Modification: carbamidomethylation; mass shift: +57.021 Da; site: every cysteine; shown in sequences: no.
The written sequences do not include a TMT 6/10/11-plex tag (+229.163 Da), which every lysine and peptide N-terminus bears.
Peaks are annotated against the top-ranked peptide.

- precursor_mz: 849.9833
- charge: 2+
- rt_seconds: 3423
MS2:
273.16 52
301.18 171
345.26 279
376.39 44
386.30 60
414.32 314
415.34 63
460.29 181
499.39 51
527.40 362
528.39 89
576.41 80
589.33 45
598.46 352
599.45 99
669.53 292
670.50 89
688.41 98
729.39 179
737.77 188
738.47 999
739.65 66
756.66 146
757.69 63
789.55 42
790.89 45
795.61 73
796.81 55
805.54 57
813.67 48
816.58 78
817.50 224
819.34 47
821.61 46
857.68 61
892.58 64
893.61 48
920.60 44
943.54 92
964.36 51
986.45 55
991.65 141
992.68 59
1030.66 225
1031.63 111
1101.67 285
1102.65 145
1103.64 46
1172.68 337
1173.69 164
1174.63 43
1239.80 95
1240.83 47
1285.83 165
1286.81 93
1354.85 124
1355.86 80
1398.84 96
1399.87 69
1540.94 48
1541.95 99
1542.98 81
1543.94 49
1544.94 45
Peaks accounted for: {"y3 +LGR": 345.26, "y4 +D": 460.29, "y9": 943.54, "y10 +S": 1030.66, "y11 +A": 1101.67, "y12 +A": 1172.68, "y13 +L": 1285.83, "y14 +L": 1398.84, "b1 +A": 301.18, "b2 +L": 414.32, "b3 +L": 527.40, "b4 +A": 598.46, "b5 +A": 669.53, "b6 +S": 756.66, "b7 +T": 857.68, "b11": 1239.80, "b12 +D": 1354.85, "b6-H2O": 738.47, "a1": 273.16, "a2": 386.30, "a3": 499.39, "b2 isotope": 415.34, "b3 isotope": 528.39, "b4 isotope": 599.45, "b5 isotope": 670.50, "b6-H2O isotope": 739.65, "b6 isotope": 757.69, "y10 isotope": 1031.63, "y11 isotope": 1102.65, "y12 isotope": 1173.69, "b11 isotope": 1240.83, "y13 isotope": 1286.81, "b12 isotope": 1355.86, "y14 isotope": 1399.87}
Best match: ALLAASTPAVDDLGR (secure)
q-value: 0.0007
Source protein: C2H2-type domain-containing protein (PECAL_2P15390, A0A8J2SB26)
Organism: Pelagomonas calceolata
Neutral mass: 1697.952 Da
Order not fixed by the main ion series: P8-D11, L13-R15

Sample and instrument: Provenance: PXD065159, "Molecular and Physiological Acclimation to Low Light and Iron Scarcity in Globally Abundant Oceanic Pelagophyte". Species: Pelagomonas calceolata. Recorded for this sample: strain: CCMP1756; material: cells; medium: Aquil synthetic seawater; mixed conditions: iron replete, deplete and resupply at high and low light, day and night, plus pooled reference; fraction: 3. The enzyme used for digestion was trypsin. Instrument: LTQ Orbitrap Velos, CID. Expect fragment mass errors of up to 0.5 m/z.